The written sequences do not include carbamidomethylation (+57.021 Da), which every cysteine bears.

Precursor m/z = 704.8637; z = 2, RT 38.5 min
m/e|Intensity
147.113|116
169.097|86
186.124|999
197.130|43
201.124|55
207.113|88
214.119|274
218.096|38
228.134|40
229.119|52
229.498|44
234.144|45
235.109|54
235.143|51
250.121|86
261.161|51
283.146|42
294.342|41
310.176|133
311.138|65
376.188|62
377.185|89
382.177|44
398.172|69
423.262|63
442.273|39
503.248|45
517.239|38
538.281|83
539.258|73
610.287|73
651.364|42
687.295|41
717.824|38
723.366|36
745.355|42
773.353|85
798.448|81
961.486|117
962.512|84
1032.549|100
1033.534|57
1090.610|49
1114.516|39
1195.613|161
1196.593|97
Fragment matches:
m/z 147.113: y1
m/z 310.176: y2
m/z 423.262: y3
m/z 538.281: y4
m/z 651.364: y5
m/z 798.448: y6
m/z 961.486: y7
m/z 1032.549: y8
m/z 1195.613: y9
m/z 214.119: b2
m/z 377.185: b3
m/z 186.124: a2
m/z 201.124: internal ID-CO
m/z 207.113: internal YA-CO
m/z 229.119: internal ID
m/z 235.109: internal YA
m/z 261.161: internal FI
m/z 283.146: internal YF-CO
m/z 311.138: internal YF
m/z 376.188: internal FID
m/z 382.177: internal AYF
m/z 398.172: internal YAY
Top hit: NVYAYFIDIYK 99%
Modified residues: none | Calculated mass: 1407.7075 Da | Cleavages seen: 9 of 10 | Observed mass: 1407.713 Da | Residues the ladder does not order: N1-V2

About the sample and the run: Sample conditions: organism: Plasmodium falciparum; strain: NF54; extract: streptavidin pull-down of biotinylated proteins; method: nanoLC-MS/MS Orbitrap Exploris 480 DDA positive mode. Proteins were digested with trypsin. Fragmentation was carried out by HCD.